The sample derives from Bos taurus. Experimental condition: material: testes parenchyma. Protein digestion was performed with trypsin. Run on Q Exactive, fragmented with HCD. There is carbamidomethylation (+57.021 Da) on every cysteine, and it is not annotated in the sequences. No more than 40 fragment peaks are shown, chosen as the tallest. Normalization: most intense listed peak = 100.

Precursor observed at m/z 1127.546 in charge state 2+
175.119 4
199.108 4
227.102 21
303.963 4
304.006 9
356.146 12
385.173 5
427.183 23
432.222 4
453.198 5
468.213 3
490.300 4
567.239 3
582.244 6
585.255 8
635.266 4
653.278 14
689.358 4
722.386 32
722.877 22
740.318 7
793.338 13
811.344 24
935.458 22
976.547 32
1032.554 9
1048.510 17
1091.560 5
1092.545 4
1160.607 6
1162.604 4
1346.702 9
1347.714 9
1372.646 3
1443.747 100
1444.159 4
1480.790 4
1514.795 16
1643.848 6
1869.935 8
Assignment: ASPEPEEAPPSADPFLETLTR (prob. 0.99)
Modified residues: none
Formula: C99H152N24O36
Calculated monoisotopic mass: 2253.0801 Da
Intensity explained: 82%
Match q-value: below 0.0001
Source protein: Muellerian-inhibiting factor (AMH, P03972)
Protein positions: 291-311
Taxon: Bos taurus
Precursor neutral mass: 2253.077 Da
Order taken from the database: A1-S2, P3-E4, P5-E6, P10-S11, P14-E17, T18-T20
Assigned peaks: y1+ at 175.119; PE-CO internal at 199.108; PE internal at 227.102; EPE internal at 356.146; b4+ at 385.173; PEEA internal at 427.183; PEPE internal at 453.198; PPSAD internal at 468.213; y4+ at 490.300; PEPEE internal at 582.244; PEPEEA internal at 653.278; y13++ at 722.386; b7+ at 740.318; b8-H2O+ at 793.338; b8+ at 811.344; y17++ at 935.458; y8+ at 976.547; y19++ at 1048.510; y9+ at 1091.560; y10+ at 1162.604; y12+ at 1346.702; y12+ M+1 at 1347.714; y13+ at 1443.747; y14+ at 1514.795; y15+ at 1643.848; y17+ at 1869.935